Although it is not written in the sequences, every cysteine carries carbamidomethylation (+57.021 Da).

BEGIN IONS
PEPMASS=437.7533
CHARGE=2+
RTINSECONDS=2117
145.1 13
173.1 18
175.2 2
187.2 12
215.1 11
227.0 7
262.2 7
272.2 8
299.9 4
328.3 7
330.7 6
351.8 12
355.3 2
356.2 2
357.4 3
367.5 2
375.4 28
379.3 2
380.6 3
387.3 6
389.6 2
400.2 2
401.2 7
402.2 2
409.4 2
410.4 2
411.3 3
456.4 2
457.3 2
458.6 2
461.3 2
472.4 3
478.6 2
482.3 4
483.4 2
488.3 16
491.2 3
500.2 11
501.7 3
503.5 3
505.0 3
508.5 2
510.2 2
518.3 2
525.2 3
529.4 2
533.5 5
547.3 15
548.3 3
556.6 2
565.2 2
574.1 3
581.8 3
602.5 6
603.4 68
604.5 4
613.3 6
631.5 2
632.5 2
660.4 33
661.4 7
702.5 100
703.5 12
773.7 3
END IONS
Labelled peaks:
145.1: a2
173.1: b2
175.2: y1
262.2: y2
272.2: b3
351.8: y6(2+)
375.4: y3
482.3: b5-H2O
488.3: y4
500.2: b5
603.4: y5
604.5: y5 iso1
613.3: b6
702.5: y6
703.5: y6 iso1
What it could be:
- TAVDIISR	99%
Mods: none
Chemical formula: C37H67N11O13
Share of listed intensity explained: 59%
Bonds covered: 6 of 7
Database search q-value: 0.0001
Species: Gallus gallus
Measured neutral mass: 873.492 Da
Order not shown by the fragments: T1-A2

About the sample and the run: organism=Gallus gallus. The digest was prepared with trypsin. Analysis was carried out on LTQ Orbitrap Velos. Fragment m/z values are accurate only to about 0.5.